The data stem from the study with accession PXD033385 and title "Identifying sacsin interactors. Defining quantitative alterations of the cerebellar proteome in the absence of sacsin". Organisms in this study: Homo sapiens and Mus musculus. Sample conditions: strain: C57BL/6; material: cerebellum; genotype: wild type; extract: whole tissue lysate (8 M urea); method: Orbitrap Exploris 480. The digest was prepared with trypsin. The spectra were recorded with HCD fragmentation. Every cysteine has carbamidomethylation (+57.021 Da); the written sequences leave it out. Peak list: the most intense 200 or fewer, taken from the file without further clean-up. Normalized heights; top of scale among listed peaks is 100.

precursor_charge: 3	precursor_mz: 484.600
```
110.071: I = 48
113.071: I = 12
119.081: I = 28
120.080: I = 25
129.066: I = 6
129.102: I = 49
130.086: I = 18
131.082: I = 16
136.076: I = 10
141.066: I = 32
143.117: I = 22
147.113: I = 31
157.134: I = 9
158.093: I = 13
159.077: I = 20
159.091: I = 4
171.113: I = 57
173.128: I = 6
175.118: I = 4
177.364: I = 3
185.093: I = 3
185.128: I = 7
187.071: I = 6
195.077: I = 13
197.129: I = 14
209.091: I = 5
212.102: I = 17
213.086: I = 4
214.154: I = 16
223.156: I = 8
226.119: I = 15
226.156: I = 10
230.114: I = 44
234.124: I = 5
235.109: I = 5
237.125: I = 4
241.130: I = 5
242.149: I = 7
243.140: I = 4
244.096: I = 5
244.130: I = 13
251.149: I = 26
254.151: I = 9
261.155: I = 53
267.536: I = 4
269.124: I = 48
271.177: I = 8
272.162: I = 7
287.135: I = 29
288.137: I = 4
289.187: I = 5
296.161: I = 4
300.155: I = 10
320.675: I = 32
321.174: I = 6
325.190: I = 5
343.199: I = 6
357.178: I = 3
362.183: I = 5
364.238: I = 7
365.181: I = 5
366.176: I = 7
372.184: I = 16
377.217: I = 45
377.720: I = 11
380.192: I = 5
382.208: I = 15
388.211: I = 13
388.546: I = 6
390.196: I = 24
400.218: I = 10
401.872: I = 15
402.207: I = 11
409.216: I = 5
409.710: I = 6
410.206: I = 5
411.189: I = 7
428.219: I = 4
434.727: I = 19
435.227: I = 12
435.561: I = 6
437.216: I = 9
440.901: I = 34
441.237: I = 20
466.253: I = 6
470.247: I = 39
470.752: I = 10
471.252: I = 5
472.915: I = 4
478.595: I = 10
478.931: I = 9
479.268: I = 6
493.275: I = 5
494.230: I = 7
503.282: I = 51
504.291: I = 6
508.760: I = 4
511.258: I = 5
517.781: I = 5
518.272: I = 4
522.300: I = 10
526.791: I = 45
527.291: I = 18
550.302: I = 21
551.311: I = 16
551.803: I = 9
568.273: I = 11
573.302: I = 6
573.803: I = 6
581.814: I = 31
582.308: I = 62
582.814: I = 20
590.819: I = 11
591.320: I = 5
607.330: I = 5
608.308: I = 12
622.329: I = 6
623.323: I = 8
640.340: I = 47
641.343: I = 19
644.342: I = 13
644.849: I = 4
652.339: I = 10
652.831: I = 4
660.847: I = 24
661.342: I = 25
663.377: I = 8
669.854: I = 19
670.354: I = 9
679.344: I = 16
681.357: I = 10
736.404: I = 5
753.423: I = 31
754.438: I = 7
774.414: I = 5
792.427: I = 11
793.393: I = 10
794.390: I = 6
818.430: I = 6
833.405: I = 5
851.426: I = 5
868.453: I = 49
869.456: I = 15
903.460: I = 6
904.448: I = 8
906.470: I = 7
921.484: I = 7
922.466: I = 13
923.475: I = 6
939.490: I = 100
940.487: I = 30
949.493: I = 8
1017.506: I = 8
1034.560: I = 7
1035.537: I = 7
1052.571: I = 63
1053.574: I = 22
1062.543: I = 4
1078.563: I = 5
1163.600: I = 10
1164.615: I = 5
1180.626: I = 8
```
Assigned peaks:
147.11	y1
261.16	y2
131.08	y2^2+
390.20	y3
503.28	y4
640.34	y5
320.68	y5^2+
753.42	y6
377.22	y6^2+
868.45	y7
434.73	y7^2+
939.49	y8
470.25	y8^2+
1052.57	y9
526.79	y9^2+
1180.63	y10
590.82	y10^2+
669.85	y12^2+
171.11	b2
272.16	b3
400.22	b4
129.10	y1-18
130.09	y1-17
244.13	y2-17
372.18	y3-18
243.14	y4-18^2+
622.33	y5-18
736.40	y6-17
851.43	y7-17
921.48	y8-18
922.47	y8-17
1034.56	y9-18
1035.54	y9-17
517.78	y9-18^2+
518.27	y9-17^2+
1163.60	y10-17
581.81	y10-18^2+
582.31	y10-17^2+
660.85	y12-18^2+
661.34	y12-17^2+
254.15	b3-18
382.21	b4-18
681.36	b7-18
466.25	b9-18^2+
644.34	b12-18^2+
143.12	a2
478.60	p-18^3+
141.07	internal-GT-18
157.13	internal-LA-28
159.08	internal-GT
185.13	internal-LA
187.07	internal-AD
212.10	internal-TQ-18
214.15	internal-QL-28
223.16	internal-LH-28
230.11	internal-TQ
242.15	internal-QL
251.15	internal-LH
269.12	internal-GTQ-18
287.14	internal-GTQ
300.16	internal-LAD
343.20	internal-TQL
357.18	internal-LEN
362.18	internal-HLE-18
366.18	internal-DLH
380.19	internal-HLE
437.22	internal-ADLH
493.28	internal-LHLE
110.07	H immonium
288.14	internal-GTQ 13C
321.17	y5^2+ 13C
377.72	y6^2+ 13C
435.23	y7^2+ 13C
470.75	y8^2+ 13C
471.25	y8^2+ 13C2
478.93	p-18^3+ 13C
479.27	p-18^3+ 13C2
527.29	y9^2+ 13C
582.81	y10-17^2+ 13C
591.32	y10^2+ 13C
641.34	y5 13C
644.85	b12-18^2+ 13C
670.35	y12^2+ 13C
869.46	y7 13C
923.48	y8-17 13C
940.49	y8 13C
1053.57	y9 13C
Proposed sequence: LGTQLADLHLENK
Estimated confidence: firm
Calculated monoisotopic mass: 1450.7780 Da
Explained intensity: 73%
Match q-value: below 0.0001
Protein: Ketosamine-3-kinase (Fn3krp, Q8K274)
Protein positions: 103-115
Precursor neutral mass: 1450.778 Da
Order not shown by the fragments: none